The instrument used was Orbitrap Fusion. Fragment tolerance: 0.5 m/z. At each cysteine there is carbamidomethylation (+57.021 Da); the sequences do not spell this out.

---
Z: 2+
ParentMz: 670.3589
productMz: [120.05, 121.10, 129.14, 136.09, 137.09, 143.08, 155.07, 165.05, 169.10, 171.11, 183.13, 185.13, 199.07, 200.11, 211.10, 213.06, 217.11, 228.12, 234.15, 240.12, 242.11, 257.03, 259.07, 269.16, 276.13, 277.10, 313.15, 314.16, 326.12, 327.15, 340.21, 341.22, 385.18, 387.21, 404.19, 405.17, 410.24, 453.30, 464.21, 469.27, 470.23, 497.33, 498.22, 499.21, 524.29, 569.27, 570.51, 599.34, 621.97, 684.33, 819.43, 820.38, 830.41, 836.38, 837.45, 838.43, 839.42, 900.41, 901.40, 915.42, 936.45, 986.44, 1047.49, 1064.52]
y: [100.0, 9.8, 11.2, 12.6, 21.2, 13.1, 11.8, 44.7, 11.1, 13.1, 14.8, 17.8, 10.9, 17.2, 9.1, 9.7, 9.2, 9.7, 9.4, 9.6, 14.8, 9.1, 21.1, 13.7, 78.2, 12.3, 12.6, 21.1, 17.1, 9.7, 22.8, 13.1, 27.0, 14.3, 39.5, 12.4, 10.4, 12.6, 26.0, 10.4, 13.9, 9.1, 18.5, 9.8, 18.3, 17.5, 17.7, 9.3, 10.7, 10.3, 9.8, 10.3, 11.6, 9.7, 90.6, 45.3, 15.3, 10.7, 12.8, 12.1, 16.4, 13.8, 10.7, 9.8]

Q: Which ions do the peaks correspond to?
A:
137.09	y1-H2O
155.07	y1
259.07	b2-NH3
269.16	y2
276.13	b2
340.21	y3
387.21	b3-NH3
404.19	b3
405.17	b3 isotope
453.30	y4
524.29	y5
684.33	b6-NH3
819.43	y8-H2O
820.38	y8-NH3
837.45	y8
838.43	y8 isotope
936.45	y9
1064.52	y10

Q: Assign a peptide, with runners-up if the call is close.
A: FQQVPTDALANK[Label:13C(6)15N(2)]
Estimated confidence: 0.99

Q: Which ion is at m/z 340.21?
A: m/z 340.21 is due to y3, that is, the last 3 residues (ANK), charge 1+.